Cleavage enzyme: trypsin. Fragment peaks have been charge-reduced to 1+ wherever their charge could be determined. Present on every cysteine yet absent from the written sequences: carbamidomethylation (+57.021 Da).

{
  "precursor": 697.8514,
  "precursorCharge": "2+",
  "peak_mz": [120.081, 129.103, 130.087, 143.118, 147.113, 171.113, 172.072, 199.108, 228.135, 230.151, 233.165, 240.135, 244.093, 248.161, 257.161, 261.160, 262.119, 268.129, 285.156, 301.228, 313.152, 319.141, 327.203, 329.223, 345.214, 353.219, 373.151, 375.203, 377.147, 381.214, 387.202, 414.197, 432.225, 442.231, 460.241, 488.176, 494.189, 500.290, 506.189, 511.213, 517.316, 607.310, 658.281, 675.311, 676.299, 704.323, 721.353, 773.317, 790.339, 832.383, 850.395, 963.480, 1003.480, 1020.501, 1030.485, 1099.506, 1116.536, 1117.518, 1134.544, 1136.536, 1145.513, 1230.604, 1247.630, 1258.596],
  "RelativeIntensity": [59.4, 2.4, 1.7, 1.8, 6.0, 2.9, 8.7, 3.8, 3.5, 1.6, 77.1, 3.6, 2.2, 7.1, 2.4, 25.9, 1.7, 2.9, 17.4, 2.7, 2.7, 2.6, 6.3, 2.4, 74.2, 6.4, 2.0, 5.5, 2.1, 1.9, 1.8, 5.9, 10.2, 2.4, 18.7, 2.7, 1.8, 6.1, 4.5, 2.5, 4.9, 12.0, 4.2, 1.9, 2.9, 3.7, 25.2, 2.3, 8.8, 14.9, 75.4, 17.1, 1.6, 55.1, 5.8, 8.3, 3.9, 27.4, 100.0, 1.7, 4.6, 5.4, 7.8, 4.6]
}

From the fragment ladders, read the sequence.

The precursor ion at m/z 697.8514 carries charge 2+, so its neutral mass is 1393.688 Da.

The y-ion series, read from the C-terminus, with a start of 19.018 (water plus a proton):
y1 147.113: +128.095 = K
y2 248.161: +101.048 = T
y3 345.214: +97.053 = P
y4 460.241: +115.027 = D
y5 607.310: +147.069 = F
y6 721.353: +114.043 = N
y7 850.395: +129.042 = E
y8 963.480: +113.085 = L/I
y9 1020.501: +57.021 = G
y10 1134.544: +114.043 = N
y11 1247.630: +113.086 = L/I
From the final y ion to the whole peptide (MH+): 147.07 = F

From a start of one proton (1.007), the b ions read from the N-terminal end:
b2 261.160: +260.153 = a gap, perhaps F + L/I
b3 375.203: +114.043 = N
b4 432.225: +57.022 = G

FLNGIENFDPTK, calculated mass 1393.688 Da, is the peptide that was matched. Caveat: nothing in these steps tells L from I.

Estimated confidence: high, 99%
What each peak is: y(1) (147.113), y(2) (248.161), y(3) (345.214), y(4) (460.241), y(5) (607.310), y(6) (721.353), y(7) (850.395), y(8) (963.480), y(9) (1020.501), y(10) (1134.544), y(11) (1247.630), b(2) (261.160), b(3) (375.203), b(4) (432.225), y(1)-H2O (129.103), y(1)-NH3 (130.087), y(2)-H2O (230.151), y(3)-H2O (327.203), y(4)-H2O (442.231), y(6)-NH3 (704.323), y(7)-H2O (832.383), y(9)-NH3 (1003.480), y(10)-H2O (1116.536), y(10)-NH3 (1117.518), y(11)-NH3 (1230.604), a(2) (233.165), GI-CO internal (143.118), GI internal (171.113), NG internal (172.072), PT internal (199.108), LN internal (228.135), EN internal (244.093), NF internal (262.119), LNG internal (285.156), NFD internal (377.147), NGIE internal (414.197), ENFD internal (506.189), immonium F (120.081)